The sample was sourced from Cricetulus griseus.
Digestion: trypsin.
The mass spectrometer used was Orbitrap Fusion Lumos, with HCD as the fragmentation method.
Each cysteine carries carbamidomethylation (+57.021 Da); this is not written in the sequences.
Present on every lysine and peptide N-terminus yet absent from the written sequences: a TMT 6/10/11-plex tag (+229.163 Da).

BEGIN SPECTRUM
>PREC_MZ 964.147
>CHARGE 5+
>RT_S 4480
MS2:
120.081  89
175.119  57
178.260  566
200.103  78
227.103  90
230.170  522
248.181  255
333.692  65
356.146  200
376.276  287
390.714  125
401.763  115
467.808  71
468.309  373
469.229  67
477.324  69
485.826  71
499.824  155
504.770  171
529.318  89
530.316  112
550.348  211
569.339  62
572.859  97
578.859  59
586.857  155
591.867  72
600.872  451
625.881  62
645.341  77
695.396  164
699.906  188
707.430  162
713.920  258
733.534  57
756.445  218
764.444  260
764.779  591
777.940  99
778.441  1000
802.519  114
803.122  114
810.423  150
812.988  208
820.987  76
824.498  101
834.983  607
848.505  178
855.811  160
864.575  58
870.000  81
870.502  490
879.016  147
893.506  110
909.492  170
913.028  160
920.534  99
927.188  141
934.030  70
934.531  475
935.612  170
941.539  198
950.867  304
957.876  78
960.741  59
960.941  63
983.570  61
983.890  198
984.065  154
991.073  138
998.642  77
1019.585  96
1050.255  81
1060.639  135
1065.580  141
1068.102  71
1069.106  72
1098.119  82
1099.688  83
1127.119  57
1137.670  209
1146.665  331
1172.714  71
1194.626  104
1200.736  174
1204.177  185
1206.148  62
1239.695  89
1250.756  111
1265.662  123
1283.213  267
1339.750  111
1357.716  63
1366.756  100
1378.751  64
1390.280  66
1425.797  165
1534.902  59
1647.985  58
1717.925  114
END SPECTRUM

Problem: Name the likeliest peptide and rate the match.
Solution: QSKPVTTPEEIAQVATISAN(deam)GDKDIGNIISDAMKK
Match confidence: 95%
Runners-up: none

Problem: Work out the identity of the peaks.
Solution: int(AQ) = 200.103, int(PE) = 227.103, tag ion = 230.170, int(PEE) = 356.146, y1+ = 376.276, b3++ = 401.763, y4++ = 468.309, int(PEEI) = 469.229, b5++ = 499.824, int(GDK) = 530.316, b6++ = 550.348, y6++ = 569.339, b7-H2O++ = 591.867, b7++ = 600.872, y7++ = 625.881, int(N(deam)GDK) = 645.341, y13+++ = 707.430, b9++ = 713.920, y2+ = 733.534, y15+++ = 764.779, b10++ = 778.441, b3+ = 802.519, y16+++ = 803.122, y11++ = 824.498, b11++ = 834.983, y18+++ = 855.811, y3+ = 864.575, b12++ = 870.502, y19+++ = 893.506, y20+++ = 927.188, b13++ = 934.531, y4+ = 935.612, y21+++ = 950.867, precursor-NH3^5 = 960.741, precursor-NH3^5 13C = 960.941, y22+++ = 983.890, b14++ = 984.065, b5+ = 998.642, b15++ = 1019.585, y24+++ = 1050.255, y13++ = 1060.639, b6+ = 1099.688, y6+ = 1137.670, y15++ = 1146.665, b7+ = 1200.736, y16++ = 1204.177, y17++ = 1239.695, y7+ = 1250.756, y18++ = 1283.213, y19++ = 1339.750, y20++ = 1390.280, y21++ = 1425.797, y10+ = 1534.902, y11+ = 1647.985

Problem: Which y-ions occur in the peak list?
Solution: y1, y2, y3, y4, y6, y7, y10, y11, y13, y15, y16, y17, y18, y19, y20, y21, y22 and y24.